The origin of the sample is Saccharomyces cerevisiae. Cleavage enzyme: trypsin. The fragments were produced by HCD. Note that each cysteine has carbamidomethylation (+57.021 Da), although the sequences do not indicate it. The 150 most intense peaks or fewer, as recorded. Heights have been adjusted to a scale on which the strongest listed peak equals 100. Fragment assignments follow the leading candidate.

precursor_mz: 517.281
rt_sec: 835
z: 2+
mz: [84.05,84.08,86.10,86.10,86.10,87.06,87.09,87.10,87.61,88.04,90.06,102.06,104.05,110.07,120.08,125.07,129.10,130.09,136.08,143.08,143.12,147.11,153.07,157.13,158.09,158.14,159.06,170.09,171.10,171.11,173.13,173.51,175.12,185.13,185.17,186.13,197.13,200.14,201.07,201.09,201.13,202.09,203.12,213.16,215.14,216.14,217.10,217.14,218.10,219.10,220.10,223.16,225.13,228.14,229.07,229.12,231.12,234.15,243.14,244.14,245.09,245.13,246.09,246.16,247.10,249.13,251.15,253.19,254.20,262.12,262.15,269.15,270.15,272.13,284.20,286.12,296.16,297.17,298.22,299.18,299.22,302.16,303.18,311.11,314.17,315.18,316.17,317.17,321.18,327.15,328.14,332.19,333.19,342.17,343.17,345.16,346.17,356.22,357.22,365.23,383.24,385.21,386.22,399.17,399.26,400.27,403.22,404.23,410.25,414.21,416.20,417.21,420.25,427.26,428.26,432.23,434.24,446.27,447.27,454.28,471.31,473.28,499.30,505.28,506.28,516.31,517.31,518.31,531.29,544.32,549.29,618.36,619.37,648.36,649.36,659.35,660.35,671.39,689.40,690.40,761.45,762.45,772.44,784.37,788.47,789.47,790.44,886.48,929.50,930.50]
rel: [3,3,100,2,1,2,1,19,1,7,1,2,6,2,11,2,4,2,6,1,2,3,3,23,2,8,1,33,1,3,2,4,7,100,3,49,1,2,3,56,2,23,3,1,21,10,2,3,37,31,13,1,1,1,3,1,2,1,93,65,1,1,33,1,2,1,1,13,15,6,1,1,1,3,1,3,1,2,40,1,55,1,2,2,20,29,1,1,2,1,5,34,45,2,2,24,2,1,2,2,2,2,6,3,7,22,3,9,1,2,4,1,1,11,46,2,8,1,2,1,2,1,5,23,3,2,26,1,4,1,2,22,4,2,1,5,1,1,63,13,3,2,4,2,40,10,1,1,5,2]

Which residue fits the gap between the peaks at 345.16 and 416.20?
Observed difference: 71.04. Matching residue: alanine (A). Residue mass: 71.04.

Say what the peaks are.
{"86.10": "immonium L/I", "87.06": "a1", "104.05": "immonium M", "158.09": "y1-NH3", "175.12": "y1", "218.10": "a2", "229.07": "b2-NH3", "246.09": "b2", "246.16": "y2", "247.10": "b2+i", "284.20": "internal VAL", "302.16": "internal MVA", "315.18": "y3-H2O", "316.17": "y3-NH3", "317.17": "a3", "327.15": "b3-H2O", "328.14": "b3-NH3", "333.19": "y3", "345.16": "b3", "346.17": "b3+i", "399.17": "b4-NH3", "416.20": "b4", "417.21": "y4-NH3", "434.24": "y4", "505.28": "y5", "506.28": "y5+i", "618.36": "y6", "619.37": "y6+i", "671.39": "y7-H2O", "689.40": "y7", "690.40": "y7+i", "788.47": "y8", "789.47": "y8+i"}

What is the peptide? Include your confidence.
1. NMVALATSAR	confident